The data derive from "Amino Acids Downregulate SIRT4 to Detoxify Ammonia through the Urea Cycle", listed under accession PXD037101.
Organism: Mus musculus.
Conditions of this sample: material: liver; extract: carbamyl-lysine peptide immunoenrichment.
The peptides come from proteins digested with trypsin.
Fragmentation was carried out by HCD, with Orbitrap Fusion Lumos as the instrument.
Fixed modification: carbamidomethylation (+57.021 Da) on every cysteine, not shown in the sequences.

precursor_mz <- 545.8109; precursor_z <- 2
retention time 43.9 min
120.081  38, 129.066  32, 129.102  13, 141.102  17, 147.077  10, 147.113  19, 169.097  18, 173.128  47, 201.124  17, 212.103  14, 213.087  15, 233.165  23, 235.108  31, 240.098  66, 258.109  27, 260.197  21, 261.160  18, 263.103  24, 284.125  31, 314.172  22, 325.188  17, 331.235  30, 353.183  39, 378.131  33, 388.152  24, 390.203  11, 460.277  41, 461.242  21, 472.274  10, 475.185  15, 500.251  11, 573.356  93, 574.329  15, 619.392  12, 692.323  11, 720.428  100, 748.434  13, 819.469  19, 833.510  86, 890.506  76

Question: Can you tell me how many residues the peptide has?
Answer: 9 residues long.

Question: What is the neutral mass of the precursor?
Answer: With 1.00728 as the proton mass, (m/z − 1.00728) × 2 = 1089.607 Da.

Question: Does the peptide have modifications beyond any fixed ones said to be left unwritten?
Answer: The answer is no.

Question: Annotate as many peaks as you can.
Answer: 120.081 (imm. F), 129.102 (y1-18), 147.113 (y1), 233.165 (int(LF-28)), 240.098 (b2-18), 258.109 (b2), 260.197 (y2), 261.160 (int(LF)), 314.172 (int(LEA)), 331.235 (y3), 353.183 (b3-18), 390.203 (int(FLE)), 460.277 (y4), 461.242 (int(FLEA)), 500.251 (b4-18), 573.356 (y5), 720.428 (y6), 833.510 (y7)

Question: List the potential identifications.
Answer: EQLFLEALK 99%

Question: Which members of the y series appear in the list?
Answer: y1, y2, y3, y4, y5, y6 and y7.

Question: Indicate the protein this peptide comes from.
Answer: IgG receptor FcRn large subunit p51 (Fcgrt, Q61559), residues 93 to 101.

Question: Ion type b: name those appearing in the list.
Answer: b2.

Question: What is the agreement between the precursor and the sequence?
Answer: From the calculated m/z, 545.8108, an error of +0.2 ppm follows.